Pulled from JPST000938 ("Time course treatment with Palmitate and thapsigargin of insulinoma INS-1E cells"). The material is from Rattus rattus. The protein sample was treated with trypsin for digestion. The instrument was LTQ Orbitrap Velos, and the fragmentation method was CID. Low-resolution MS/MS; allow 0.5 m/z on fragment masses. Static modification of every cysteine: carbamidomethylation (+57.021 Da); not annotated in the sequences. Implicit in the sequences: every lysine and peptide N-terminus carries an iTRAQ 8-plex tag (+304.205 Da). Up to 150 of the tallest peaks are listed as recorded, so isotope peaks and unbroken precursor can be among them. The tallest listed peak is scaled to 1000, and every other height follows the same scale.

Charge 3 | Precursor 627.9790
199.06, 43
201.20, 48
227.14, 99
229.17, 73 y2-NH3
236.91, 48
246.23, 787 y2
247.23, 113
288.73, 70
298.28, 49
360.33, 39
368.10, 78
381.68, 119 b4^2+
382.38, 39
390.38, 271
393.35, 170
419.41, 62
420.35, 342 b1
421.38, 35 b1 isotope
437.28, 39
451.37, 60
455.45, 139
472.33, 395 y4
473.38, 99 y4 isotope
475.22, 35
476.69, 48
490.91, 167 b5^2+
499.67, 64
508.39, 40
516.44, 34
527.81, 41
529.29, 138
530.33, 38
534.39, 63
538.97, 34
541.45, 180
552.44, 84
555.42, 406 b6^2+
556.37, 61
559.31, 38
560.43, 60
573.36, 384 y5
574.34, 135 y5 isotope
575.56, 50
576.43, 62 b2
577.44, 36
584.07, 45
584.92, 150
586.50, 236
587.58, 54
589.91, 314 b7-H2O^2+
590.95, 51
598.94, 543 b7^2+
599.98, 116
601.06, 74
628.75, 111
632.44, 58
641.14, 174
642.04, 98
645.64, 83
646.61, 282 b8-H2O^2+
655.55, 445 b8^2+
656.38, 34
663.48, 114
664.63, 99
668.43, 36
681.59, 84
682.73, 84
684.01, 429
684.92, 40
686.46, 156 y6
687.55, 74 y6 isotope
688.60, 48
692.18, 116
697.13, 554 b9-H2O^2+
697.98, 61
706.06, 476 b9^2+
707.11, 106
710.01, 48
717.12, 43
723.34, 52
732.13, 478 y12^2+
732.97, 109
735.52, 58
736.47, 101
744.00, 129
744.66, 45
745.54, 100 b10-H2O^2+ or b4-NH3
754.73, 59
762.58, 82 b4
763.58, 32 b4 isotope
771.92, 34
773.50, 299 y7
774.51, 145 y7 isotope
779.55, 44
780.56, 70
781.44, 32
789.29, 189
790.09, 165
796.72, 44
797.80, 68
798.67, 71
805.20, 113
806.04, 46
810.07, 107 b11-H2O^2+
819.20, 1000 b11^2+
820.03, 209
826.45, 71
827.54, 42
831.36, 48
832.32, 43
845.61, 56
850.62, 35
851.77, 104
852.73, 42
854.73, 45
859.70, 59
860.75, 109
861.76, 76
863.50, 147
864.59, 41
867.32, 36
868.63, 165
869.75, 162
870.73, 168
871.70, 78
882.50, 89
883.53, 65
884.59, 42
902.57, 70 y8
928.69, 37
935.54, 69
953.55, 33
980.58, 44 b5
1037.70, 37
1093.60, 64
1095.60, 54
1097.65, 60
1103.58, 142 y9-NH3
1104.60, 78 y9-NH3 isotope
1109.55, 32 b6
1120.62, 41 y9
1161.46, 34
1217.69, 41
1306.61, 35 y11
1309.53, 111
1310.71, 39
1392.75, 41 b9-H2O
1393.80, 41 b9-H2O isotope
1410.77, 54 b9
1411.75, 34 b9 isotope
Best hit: DRGEW[+31.9898]ESLTPEAR [fairly high, 90%]
Mods: dioxidation on W5 | Monoisotopic mass: 1880.9171 Da | Bonds covered: 9 of 12 | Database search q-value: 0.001 | Source protein: Ubiquitin conjugation factor E4 A (Ube4a, Q6P7A2) | Precursor neutral mass: 1880.915 Da | Residues whose order the peaks leave open: G3-E4, P10-E11, A12-R13